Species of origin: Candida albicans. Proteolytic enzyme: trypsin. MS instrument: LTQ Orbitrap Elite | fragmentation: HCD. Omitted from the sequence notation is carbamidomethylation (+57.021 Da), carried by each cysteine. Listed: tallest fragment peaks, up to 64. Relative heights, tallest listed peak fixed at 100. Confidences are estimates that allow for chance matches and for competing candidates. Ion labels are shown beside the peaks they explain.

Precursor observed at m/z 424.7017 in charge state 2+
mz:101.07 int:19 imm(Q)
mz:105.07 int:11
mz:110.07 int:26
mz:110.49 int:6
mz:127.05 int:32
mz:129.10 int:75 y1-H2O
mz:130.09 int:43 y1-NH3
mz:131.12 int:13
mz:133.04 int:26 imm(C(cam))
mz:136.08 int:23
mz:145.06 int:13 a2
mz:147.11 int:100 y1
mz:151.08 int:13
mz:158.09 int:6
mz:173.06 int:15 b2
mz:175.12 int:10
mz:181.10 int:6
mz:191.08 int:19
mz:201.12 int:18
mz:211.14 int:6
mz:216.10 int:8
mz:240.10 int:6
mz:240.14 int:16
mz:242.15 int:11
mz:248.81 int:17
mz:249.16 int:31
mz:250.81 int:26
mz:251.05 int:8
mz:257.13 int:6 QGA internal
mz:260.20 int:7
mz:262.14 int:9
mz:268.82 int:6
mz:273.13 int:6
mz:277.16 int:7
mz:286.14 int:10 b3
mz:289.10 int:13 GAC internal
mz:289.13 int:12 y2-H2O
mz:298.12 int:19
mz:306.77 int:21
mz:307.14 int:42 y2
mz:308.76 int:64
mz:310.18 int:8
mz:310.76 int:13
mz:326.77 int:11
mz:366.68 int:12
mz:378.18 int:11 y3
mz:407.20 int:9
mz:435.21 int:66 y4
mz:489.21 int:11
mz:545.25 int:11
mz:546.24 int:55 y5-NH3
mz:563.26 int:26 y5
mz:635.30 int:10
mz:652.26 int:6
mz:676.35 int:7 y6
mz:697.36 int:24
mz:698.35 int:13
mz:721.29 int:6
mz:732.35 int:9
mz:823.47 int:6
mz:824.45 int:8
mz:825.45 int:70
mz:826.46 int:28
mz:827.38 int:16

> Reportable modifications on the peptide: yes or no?
None.

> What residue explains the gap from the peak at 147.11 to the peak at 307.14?
The gap is 160.03, which matches cysteine (C) with carbamidomethylation, residue mass 160.03.

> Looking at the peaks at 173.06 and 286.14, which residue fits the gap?
The spacing of 113.08 matches leucine or isoleucine (L/I), whose residue mass is 113.08.

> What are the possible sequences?
1. GDIQGACK: near certain

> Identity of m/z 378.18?
m/z 378.18 is due to y3, that is, the last 3 residues (ACK), charge 1+.

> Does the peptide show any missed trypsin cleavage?
No, none.

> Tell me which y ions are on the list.
y1, y2, y3, y4, y5 and y6.